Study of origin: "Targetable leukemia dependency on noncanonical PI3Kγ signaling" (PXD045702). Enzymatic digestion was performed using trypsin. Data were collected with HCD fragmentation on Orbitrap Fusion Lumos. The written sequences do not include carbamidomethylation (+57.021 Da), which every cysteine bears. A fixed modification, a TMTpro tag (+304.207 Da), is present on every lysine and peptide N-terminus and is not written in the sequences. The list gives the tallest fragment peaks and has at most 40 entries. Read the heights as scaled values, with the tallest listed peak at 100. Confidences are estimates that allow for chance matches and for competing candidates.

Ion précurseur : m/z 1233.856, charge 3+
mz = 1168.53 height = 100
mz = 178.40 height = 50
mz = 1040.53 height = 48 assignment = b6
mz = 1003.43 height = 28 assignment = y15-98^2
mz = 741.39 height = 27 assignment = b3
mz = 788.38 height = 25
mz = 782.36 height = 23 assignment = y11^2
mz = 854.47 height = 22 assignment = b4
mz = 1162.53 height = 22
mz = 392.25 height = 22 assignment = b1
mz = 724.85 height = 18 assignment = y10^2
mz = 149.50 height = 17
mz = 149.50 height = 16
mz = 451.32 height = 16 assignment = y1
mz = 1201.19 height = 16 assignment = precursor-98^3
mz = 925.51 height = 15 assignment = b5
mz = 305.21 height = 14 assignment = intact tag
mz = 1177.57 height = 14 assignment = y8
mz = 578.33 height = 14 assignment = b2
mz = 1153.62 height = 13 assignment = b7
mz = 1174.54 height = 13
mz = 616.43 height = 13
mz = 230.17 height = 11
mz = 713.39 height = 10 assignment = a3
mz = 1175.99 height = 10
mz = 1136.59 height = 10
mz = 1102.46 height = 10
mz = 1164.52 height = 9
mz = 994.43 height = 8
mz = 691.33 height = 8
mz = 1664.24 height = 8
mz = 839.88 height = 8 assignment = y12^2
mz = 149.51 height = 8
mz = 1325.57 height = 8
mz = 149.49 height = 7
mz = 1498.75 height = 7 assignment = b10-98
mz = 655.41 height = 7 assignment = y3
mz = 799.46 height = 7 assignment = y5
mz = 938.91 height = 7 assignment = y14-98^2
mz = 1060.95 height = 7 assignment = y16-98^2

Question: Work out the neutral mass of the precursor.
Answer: (m/z − 1.00728) × 3 = 3698.546 Da.

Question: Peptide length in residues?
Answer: It has 25 residues.

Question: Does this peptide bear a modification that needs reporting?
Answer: Yes. Modification entry: phosphorylation on T9 and phosphorylation on S12.

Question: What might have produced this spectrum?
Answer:
#1 SWYIADIFT(+79.97)DES(+79.97)EDDRDSCMGSGFK | 99%

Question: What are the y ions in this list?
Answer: y1, y3, y5, y8, y10, y11 and y12.

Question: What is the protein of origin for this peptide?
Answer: Ankyrin repeat domain-containing protein 11 (ANKRD11, Q6UB99), residues 1112 to 1136.

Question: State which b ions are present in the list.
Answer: b1, b2, b3, b4, b5, b6 and b7.